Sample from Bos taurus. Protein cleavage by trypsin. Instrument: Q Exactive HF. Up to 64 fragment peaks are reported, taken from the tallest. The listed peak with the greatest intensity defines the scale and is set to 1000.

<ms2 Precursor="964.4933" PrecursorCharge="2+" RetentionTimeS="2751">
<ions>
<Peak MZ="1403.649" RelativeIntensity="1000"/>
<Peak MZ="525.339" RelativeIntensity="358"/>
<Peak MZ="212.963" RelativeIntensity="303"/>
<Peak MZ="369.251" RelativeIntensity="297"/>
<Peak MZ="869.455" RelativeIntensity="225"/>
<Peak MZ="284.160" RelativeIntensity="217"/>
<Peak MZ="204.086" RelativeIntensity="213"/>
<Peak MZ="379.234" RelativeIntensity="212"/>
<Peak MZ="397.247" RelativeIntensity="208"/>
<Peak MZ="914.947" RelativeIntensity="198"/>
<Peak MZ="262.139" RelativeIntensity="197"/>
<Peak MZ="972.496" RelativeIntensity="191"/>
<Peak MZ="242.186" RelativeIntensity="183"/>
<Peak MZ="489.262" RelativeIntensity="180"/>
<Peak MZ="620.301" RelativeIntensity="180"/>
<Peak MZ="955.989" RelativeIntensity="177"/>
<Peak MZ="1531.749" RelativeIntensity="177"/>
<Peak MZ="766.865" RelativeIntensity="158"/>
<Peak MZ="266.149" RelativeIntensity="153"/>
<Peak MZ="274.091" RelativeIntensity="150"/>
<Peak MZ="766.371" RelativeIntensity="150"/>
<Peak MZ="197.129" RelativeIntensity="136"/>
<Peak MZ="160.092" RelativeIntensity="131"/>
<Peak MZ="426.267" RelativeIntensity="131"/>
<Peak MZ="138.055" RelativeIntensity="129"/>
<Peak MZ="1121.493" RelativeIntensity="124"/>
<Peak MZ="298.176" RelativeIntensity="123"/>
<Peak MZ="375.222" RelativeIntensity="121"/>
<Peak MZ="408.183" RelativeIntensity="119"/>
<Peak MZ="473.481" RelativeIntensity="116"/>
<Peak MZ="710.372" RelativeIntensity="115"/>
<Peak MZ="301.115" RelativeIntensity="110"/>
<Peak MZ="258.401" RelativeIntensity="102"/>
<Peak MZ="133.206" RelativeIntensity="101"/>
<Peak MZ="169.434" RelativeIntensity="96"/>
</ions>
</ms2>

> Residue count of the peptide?
Residue count: 18.

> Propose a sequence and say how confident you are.
  VPSIKPNAGEESVMNLDK - 99%

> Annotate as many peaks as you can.
y2 = 262.14 | y3 = 375.22 | y4 = 489.26 | y5 = 620.30 | y10 = 1121.49 | y13 = 1403.65 | y14 = 1531.75 | y14++ = 766.37 | y17++ = 914.95 | b2 = 197.13 | b3 = 284.16 | b4 = 397.25 | b5 = 525.34 | b3-H2O = 266.15 | b4-H2O = 379.23 | a4 = 369.25 | prec-NH3++ = 955.99 | internal IK = 242.19 | internal PSI = 298.18 | internal PSIK = 426.27

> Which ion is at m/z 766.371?
That's y14++ at m/z 766.371, in other words the last 14 residues (KPNAGEESVMNLDK), charge 2+.

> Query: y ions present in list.
y2, y3, y4, y5, y10, y13, y14 and y17.

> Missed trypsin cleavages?
There are none.